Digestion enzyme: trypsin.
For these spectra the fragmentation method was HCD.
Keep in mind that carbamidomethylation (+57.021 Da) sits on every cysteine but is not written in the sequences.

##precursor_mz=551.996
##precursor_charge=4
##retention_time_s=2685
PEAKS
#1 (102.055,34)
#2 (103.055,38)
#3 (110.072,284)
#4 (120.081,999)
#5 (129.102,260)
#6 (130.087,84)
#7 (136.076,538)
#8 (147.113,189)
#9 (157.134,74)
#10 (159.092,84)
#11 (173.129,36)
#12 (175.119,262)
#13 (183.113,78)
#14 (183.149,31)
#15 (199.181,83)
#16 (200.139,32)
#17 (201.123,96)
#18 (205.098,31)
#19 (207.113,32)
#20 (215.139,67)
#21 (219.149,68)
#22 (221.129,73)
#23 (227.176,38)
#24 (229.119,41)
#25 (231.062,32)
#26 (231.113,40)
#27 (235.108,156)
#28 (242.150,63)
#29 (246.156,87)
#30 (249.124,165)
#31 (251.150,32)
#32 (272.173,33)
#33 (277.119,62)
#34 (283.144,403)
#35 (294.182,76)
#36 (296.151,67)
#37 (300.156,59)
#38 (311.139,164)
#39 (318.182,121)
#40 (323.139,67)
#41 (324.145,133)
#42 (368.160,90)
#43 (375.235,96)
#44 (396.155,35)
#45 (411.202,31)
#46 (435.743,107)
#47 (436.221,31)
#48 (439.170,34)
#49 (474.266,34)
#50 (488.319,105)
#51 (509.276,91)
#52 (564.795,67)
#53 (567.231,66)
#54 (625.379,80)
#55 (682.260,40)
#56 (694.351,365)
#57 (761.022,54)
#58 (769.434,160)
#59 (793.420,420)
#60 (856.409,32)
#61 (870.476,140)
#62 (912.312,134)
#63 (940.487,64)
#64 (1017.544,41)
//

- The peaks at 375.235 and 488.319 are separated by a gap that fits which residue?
  Delta = 113.084; match: leucine or isoleucine (L/I) (residue mass 113.084).

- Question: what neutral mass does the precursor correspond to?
  2203.955 Da, the result of (m/z minus 1.00728) times 4.

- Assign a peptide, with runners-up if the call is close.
  HWDQDDDFEFTGSHLTVR
P(correct): 0.99

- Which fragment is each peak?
  102.06 = immonium E; 110.07 = immonium H; 120.08 = immonium F; 159.09 = immonium W; 175.12 = y1; 296.15 = a2; 324.15 = b2; 375.24 = y3; 435.74 = y8^2; 439.17 = b3; 488.32 = y4; 509.28 = y9^2; 564.80 = y10-18^2; 567.23 = b4; 625.38 = y5; 682.26 = b5; 769.43 = y7; 870.48 = y8; 912.31 = b7; 1017.54 = y9

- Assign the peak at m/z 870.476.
  Identity of m/z 870.476: y8 - the last 8 residues (TGSHLTVR), charge 1+.

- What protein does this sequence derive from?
  Lysine-specific histone demethylase 1A (KDM1A, O60341, Homo sapiens), residues 551 to 568 (not unique: other genes encoding it, 1).

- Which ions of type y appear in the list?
  y1, y3, y4, y5, y7, y8 and y9.

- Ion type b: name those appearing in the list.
  b2, b3, b4, b5 and b7.